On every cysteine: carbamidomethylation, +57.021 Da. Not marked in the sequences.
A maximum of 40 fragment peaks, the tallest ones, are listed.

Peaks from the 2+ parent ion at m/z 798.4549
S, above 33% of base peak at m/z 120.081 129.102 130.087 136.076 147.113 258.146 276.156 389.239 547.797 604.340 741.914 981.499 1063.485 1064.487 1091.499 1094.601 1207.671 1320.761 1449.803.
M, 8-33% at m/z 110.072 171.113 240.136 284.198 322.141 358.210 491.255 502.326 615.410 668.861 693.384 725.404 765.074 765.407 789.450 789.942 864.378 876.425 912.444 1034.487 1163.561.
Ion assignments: [(129.102, "y1-H2O"), (130.087, "y1-NH3"), (147.113, "y1"), (258.146, "y2-H2O"), (276.156, "y2"), (389.239, "y3"), (491.255, "b8 2+"), (502.326, "y4"), (547.797, "b9 2+"), (604.340, "b10 2+"), (615.410, "y5"), (693.384, "y11 2+"), (725.404, "b12 2+"), (741.914, "y12 2+"), (789.450, "prec-H2O 2+"), (789.942, "prec-NH3 2+"), (981.499, "b8"), (1207.671, "b10"), (1320.761, "b11"), (1449.803, "b12")]
Peptide call: LPEEIQRDILLEK
Confidence in the match: confident, 98%
Next best: none
Error: +1.4 ppm
Bond coverage: 7 of 12
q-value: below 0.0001

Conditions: Origin (species): Mus musculus. Conditions of this sample: material: primary hepatocytes; genotype: liver-specific Cluh knockout. The peptides come from proteins digested with trypsin. Fragment spectra were generated by HCD and measured on Q Exactive.